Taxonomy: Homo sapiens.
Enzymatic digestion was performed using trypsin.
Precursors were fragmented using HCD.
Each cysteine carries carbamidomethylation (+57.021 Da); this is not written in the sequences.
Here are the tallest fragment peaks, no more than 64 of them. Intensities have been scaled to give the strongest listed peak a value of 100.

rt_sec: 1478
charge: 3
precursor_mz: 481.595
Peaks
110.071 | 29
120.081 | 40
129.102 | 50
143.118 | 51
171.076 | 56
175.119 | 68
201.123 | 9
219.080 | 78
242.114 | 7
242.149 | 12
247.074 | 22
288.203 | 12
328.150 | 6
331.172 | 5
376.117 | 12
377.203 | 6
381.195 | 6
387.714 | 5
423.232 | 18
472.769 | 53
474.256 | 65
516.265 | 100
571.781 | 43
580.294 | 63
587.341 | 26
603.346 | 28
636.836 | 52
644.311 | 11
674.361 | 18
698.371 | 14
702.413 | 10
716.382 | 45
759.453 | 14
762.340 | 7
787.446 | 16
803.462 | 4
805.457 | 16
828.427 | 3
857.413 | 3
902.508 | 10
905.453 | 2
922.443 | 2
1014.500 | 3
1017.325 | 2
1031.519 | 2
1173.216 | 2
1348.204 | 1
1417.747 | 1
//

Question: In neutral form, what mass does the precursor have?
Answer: From (m/z − 1.00728) × 3 we get 1441.763 Da.

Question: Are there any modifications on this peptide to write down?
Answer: Negative.

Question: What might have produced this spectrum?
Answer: GLLQGEALSEGGRR
Conf.: confident

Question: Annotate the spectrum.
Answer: a2 at 143.118; y1 at 175.119; y6++ at 331.172; y7++ at 387.714; y8++ at 423.232; y10++ at 516.265; y11-NH3++ at 571.781; y11++ at 580.294; y12++ at 636.836; y6-NH3 at 644.311; y8-NH3 at 828.427; y10-NH3 at 1014.500; y10 at 1031.519